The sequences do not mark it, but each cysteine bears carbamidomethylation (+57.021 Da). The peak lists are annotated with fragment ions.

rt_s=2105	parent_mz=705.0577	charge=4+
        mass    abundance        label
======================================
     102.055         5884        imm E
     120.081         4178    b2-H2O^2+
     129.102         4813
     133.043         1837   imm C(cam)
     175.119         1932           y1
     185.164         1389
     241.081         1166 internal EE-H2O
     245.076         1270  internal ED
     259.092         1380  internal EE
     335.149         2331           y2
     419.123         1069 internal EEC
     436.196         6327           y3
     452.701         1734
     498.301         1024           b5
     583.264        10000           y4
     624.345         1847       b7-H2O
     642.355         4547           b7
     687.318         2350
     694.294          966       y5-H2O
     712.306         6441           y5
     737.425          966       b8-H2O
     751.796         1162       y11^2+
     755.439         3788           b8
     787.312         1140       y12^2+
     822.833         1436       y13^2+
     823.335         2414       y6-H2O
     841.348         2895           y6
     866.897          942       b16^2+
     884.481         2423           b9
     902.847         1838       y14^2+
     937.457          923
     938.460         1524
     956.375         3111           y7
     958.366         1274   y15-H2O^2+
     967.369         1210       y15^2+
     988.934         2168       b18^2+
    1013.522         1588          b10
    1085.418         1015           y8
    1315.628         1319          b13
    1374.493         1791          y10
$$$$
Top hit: KQLGAGSIEECAAKCEEDEEFTCR
Certainty: 99%
PTMs: only the fixed ones | Theoretical neutral mass: 2816.2051 Da | Precursor mass error: -1.2 ppm | Intensity explained: 87% | Protein's organism: Homo sapiens | Residues the ladder does not order: K1-A5, G6-S7, C15-E16

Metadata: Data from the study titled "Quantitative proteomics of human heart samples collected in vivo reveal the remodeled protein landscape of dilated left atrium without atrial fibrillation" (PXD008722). Origin (species): Homo sapiens. Deep label-free proteomics of cardiac biopsies taken during mitral valve surgery from patients with mitral valve regurgitation and dilated left atrium but no atrial fibrillation, comparing right atrium, left atrium and left ventricle. These runs cover only right atrial biopsies from three individuals, each pre-fractionated into 12 high-pH fractions. Sample details: material: right atrium biopsy; clinical group: mitral valve regurgitation; fraction: 11. enzyme=trypsin. Instrument: Q Exactive (fragmentation by HCD).